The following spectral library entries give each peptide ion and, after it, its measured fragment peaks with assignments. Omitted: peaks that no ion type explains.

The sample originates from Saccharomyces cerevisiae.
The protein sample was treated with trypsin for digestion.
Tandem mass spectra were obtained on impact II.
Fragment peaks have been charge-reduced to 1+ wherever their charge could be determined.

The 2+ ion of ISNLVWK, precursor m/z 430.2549
297.156 | 0.12 b(3)-18
315.167 | 0.86 b(3)
333.193 | 0.90 y(2)
415.235 | 0.24 y(3)-17
428.242 | 0.10 b(4)
432.258 | 0.10 y(3)
545.346 | 0.16 y(4)
659.381 | 0.14 y(5)
728.414 | 0.09 y(6)-18
746.419 | 1.00 y(6)
How sure: 95%